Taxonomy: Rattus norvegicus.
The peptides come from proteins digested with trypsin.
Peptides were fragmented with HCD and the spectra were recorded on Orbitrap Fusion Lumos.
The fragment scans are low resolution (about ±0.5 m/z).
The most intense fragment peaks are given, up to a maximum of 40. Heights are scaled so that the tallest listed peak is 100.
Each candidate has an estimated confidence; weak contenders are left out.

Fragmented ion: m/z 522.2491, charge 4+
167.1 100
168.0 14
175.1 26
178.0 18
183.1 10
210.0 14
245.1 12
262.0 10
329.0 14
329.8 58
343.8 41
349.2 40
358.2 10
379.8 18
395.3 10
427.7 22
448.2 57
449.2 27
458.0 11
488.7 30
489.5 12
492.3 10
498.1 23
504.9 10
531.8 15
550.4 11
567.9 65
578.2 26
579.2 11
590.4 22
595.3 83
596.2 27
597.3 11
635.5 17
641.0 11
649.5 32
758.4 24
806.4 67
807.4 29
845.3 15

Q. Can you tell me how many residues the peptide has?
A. Peptide length = 16 residues.

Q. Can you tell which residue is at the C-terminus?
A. R (arginine).

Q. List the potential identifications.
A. REYEIDGRDYH(cam)FVSSR, 0.90

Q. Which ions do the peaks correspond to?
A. y5 595.3, b6 806.4, b9++ 567.9, y4 448.2, y3 349.2, b10++ 649.5, b6 isotope 807.4, y5 isotope 596.2, b4 578.2, y1 175.1, b7-H2O 845.3, y2-NH3 245.1, y10++ 641.0, b4 isotope 579.2, y6++ 395.3, y2 262.0

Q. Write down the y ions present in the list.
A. y1, y2, y3, y4, y5, y6 and y10.

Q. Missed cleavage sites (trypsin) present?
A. 2, on the C-terminal side of R1 and R8.